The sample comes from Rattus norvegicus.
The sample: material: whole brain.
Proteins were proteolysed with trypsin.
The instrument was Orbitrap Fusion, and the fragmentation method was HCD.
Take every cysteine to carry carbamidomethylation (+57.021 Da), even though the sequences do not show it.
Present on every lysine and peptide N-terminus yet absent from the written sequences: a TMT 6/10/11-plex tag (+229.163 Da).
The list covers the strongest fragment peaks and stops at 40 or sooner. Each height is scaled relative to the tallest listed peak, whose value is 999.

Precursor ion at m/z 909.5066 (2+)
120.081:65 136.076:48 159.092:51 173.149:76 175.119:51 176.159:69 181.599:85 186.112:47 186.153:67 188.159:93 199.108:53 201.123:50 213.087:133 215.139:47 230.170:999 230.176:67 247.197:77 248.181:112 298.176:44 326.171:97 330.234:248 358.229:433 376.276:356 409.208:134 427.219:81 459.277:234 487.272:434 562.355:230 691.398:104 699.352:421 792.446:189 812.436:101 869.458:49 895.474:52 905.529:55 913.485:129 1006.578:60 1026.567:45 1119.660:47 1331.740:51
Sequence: QEPDITITEWK (prob. 0.99)
Modified residues: only the fixed ones; Molecular formula: C77[13C]8H134N16[15N]2O25; Backbone bonds with an ion: 9 of 10; Protein match: Phosphorylase b kinase regulatory subunit (Phkb, Q5RKH5); Residues: 710-720; Organism: Rattus norvegicus; Residues whose order the peaks leave open: P3-D4
Peak labels: immonium W at 159.092; PD internal at 213.087; IT internal at 215.139; tag ion at 230.170; PDI internal at 326.171; a1 at 330.234; b1 at 358.229; y1 at 376.276; PDIT internal at 427.219; a2 at 459.277; b2 at 487.272; y2 at 562.355; y3 at 691.398; b4 at 699.352; y4 at 792.446; b5 at 812.436; b6-H2O at 895.474; y5 at 905.529; b6 at 913.485; y6 at 1006.578; b7 at 1026.567; y7 at 1119.660; y9 at 1331.740